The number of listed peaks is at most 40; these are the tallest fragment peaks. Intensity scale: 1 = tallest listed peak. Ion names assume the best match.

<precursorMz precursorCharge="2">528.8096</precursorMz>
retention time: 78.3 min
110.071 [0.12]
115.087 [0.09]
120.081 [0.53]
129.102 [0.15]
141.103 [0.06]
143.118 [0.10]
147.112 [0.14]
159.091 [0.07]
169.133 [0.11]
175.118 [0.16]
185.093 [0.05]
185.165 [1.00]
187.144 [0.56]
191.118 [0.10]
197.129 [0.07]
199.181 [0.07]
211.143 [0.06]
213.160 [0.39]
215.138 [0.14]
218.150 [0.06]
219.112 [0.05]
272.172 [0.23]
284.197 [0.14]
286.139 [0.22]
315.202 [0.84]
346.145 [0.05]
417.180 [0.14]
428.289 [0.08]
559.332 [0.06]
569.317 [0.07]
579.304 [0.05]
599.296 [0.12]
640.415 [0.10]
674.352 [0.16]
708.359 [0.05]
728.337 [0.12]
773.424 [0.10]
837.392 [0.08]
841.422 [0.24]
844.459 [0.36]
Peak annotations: 147.112: y1 +K; 218.150: y2 +A; 315.202: y3 +P; 428.289: y4 +L; 559.332: y5 +M; 674.352: y6 +D; 773.424: y7 +V; 844.459: y8 +A; 213.160: b2 +VI; 284.197: b3 +A; 129.102: y1-H2O; 185.165: a2; 211.143: LP internal; 286.139: AVD internal; 346.145: VDM internal; 417.180: AVDM internal
Hits: {"VIAVDMLPAK": "99%"}
Mods: none | Formula: C48H85N11O13S | Monoisotopic mass: 1055.6049 Da | Error: -0.2 ppm | Backbone bonds with an ion: 8 of 9 | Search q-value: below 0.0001 | From protein: Alcohol dehydrogenase, zinc-containing (Rmet_0545, Q1LQZ5) | Position in protein: 207-216

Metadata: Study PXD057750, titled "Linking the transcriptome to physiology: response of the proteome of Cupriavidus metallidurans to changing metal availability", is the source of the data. Material from Cupriavidus metallidurans CH34 was analysed. Sample details: medium: Tris-buffered mineral salt medium with sodium gluconate. Protein digestion was performed with trypsin. MS2 spectra: HCD, acquired on Orbitrap Exploris 480.